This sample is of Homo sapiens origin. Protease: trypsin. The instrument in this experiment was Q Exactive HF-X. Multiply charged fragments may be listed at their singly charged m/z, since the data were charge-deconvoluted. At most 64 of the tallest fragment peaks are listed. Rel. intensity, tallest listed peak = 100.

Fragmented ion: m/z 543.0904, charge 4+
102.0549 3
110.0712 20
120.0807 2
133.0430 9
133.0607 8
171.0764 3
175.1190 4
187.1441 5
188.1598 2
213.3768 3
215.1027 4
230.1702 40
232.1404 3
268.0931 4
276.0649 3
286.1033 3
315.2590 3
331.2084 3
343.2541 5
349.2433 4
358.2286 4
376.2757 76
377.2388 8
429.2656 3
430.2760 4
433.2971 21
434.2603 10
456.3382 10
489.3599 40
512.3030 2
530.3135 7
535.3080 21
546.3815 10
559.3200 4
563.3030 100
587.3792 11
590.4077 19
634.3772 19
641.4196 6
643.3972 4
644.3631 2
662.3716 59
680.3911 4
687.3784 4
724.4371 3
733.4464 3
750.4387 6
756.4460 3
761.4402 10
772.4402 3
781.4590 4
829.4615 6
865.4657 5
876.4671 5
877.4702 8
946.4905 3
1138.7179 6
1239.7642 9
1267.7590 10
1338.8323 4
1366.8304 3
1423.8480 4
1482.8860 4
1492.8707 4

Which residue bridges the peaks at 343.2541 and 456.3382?
Observed 113.0841, residue mass 113.0841, matched to leucine or isoleucine (L/I).

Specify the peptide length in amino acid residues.
Length: 14 residues.

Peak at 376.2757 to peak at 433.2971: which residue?
A difference of 57.0214 is observed; it matches glycine (G), residue mass 57.0215.

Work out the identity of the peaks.
376.28 y1 | 433.30 y2 | 546.38 y3 | 343.25 b1 | 456.34 b2 | 587.38 b3 | 724.44 b4 | 781.46 b5 | 1138.72 b6 | 1267.76 b7 | 634.38 b7^2 | 1366.83 b8 | 1423.85 b9 | 1492.87 b10-18 | 315.26 a1 | 1239.76 a7 | 1338.83 a8 | 643.40 internal GK(+229.16)EV | 102.05 imm(E) | 110.07 imm(H) | 230.17 whole tag

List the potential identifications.
(+229.16)-LLMHGK(+229.16)EVGSIIGK(+229.16)
Posterior probability: 99%

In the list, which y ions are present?
y1, y2 and y3.